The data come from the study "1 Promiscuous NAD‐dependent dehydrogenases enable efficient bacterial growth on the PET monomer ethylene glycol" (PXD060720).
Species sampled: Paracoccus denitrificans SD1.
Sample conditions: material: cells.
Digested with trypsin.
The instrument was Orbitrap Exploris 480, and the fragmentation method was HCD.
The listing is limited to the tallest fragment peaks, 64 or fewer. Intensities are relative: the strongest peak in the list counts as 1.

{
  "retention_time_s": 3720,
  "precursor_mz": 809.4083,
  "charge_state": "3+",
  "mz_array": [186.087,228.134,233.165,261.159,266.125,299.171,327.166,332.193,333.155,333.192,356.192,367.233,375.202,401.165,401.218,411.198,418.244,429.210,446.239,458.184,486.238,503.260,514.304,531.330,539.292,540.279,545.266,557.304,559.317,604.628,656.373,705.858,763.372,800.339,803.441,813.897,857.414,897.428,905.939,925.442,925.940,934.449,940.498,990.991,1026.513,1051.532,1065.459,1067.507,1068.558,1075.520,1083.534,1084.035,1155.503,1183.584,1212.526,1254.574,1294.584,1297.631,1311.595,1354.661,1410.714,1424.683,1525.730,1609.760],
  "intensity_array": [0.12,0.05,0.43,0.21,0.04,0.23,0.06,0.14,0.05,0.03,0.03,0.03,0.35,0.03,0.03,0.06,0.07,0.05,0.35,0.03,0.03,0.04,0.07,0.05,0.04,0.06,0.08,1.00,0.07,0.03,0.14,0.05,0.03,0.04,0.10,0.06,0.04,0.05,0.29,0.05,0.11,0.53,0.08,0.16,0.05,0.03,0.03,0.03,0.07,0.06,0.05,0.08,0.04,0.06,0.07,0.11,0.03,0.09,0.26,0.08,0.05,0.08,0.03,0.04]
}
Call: FINALGPSTDLNDQHFVPQGQK (99%)
Formula: C108H164N30O34; Theoretical neutral mass: 2425.2026 Da; Error: +0.2 ppm; Bond coverage: 17 of 21; Protein: Endonuclease (Pden_2088, A1B3T6); Residues: 714-735; Taxon: Paracoccus denitrificans; Neutral mass: 2425.203 Da; Order not fixed by the main ion series: F1-I2, P18-Q19, G20-K22
Fragment assignments: 557.304 (y(5)) | 934.449 (y(17)++) | 233.165 (a(2)) | 375.202 (b(3)) | 446.239 (b(4)) | 905.939 (y(16)++) | 299.171 (int. INA) | 261.159 (b(2)) | 990.991 (y(18)++) | 656.373 (y(6)) | 332.193 (y(3)) | 186.087 (int. NA) | 925.940 (y(17)-NH3++) | 803.441 (y(7)) | 1297.631 (y(11)) | 940.498 (y(8)) | 1084.035 (y(20)++ M+1) | 418.244 (a(4)) | 1068.558 (y(9)) | 540.279 (y(5)-NH3) | 813.897 (y(14)++) | 411.198 (int. PQGQ) | 1183.584 (y(10)) | 1083.534 (y(20)++) | 705.858 (y(12)++) | 897.428 (y(16)-NH3++) | 925.442 (y(17)-H2O++) | 429.210 (b(4)-NH3) | 228.134 (int. IN) | 1410.714 (y(12)) | 1026.513 (y(19)++) | 266.125 (int. QH) | 1609.760 (y(14)-NH3) | 857.414 (y(15)++) | 401.165 (int. PSTD) | 356.192 (int. NALG) | 1525.730 (y(13)) | 1051.532 (y(9)-NH3) | 458.184 (int. DLND) | 763.372 (y(13)++)